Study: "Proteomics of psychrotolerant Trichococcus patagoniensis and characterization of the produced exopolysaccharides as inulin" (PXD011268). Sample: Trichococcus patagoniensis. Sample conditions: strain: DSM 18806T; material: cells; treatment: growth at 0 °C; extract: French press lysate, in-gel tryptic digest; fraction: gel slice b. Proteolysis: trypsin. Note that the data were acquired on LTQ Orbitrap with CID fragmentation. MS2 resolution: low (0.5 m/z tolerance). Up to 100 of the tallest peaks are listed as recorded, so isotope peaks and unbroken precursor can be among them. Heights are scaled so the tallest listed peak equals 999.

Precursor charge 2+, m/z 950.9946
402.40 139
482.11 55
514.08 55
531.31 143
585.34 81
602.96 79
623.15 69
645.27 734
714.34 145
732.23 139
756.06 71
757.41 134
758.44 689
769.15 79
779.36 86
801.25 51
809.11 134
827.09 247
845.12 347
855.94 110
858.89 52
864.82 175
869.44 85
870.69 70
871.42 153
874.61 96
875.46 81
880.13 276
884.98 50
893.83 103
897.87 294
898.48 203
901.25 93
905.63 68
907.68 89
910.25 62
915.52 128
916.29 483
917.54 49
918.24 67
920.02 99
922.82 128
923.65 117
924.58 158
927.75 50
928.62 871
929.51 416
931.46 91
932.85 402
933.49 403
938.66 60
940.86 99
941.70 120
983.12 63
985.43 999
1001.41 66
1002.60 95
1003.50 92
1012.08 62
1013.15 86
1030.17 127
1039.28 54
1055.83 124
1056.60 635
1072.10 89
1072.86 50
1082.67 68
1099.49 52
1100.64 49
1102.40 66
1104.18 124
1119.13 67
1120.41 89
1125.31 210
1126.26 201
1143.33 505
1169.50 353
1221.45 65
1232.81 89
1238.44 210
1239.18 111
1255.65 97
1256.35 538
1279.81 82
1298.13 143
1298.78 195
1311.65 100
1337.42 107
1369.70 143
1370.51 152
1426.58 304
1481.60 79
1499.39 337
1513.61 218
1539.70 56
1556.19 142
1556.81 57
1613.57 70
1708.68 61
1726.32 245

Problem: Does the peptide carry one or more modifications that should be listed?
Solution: Modifications to report: none.

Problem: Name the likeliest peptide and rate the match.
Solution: ATSGASGAELANIINEGGLR (0.99)

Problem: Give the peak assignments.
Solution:
531.31 → y5+
585.34 → y11++ or b8-H2O+
602.96 → b8+
645.27 → y6+
714.34 → b9-H2O+ or y14++
732.23 → b9+
757.41 → y15++
758.44 → y7+
845.12 → b10+
864.82 → y18++
871.42 → y8+
915.52 → y19++
916.29 → b11+
941.70 → precursor-H2O++
985.43 → y9+
1030.17 → b12+
1039.28 → y10-NH3+
1056.60 → y10+
1125.31 → b13-H2O+
1143.33 → b13+
1169.50 → y11+
1238.44 → b14-H2O+
1256.35 → b14+
1298.78 → y12+
1369.70 → y13+
1370.51 → b15+
1426.58 → y14+
1481.60 → b16-H2O+
1499.39 → b16+
1513.61 → y15+
1539.70 → b17-NH3+
1556.81 → b17+
1613.57 → b18+
1708.68 → b19-H2O+

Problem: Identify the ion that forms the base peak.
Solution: You are looking at y9+ at m/z 985.43, which corresponds to the last 9 residues (NIINEGGLR), charge 1+.

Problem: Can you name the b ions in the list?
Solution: b8, b9, b10, b11, b12, b13, b14, b15, b16, b17 and b18.

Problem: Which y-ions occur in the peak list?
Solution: y5, y6, y7, y8, y9, y10, y11, y12, y13, y14, y15, y18 and y19.